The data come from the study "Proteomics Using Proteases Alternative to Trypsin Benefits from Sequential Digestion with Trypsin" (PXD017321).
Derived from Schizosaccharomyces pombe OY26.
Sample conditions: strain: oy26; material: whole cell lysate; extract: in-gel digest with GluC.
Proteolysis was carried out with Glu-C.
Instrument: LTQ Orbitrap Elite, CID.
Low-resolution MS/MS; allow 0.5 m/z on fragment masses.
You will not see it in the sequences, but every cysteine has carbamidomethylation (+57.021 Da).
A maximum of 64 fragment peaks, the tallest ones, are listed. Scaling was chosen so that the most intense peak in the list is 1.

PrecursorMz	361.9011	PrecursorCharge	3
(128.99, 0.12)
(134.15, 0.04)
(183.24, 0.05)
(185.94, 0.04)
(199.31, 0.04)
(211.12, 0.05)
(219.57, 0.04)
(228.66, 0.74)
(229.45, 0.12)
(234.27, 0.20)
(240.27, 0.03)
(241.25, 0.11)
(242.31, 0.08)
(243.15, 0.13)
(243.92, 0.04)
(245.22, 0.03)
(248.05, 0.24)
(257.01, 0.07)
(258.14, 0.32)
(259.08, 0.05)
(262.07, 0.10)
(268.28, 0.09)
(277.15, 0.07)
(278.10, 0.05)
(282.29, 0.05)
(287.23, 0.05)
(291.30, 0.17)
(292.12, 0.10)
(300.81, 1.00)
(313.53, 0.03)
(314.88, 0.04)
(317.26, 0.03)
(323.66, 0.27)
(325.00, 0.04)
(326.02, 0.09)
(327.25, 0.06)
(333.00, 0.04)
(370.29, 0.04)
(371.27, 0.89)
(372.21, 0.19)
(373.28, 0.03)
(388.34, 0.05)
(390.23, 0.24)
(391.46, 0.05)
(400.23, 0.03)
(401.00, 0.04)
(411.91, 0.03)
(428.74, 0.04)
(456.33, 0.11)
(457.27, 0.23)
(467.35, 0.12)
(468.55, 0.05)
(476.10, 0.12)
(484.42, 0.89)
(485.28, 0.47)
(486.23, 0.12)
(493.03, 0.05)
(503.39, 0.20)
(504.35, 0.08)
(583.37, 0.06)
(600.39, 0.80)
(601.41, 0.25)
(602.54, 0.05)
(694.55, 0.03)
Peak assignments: y1 = 134.15 | b4²⁺ or y4-H2O²⁺ = 243.15 | b2 = 258.14 | y2 = 262.07 | b5²⁺ = 291.30 | y5²⁺ = 300.81 | b3 = 371.27 | y3 = 390.23 | b7²⁺ = 411.91 | b8²⁺ = 476.10 | b4 = 484.42 | y4 = 503.39 | y4 isotope = 504.35 | y5 = 600.39 | y5 isotope = 601.41 | b6 = 694.55
Candidates, best first:
1. TRIIPLKKD	near certain
Error: +0.3 ppm
Intensity explained: 52%
Bond coverage: 7 of 8
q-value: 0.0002
From protein: Probable proteasome subunit beta type-6 (pam1, Q9UQY2)
Species: Schizosaccharomyces pombe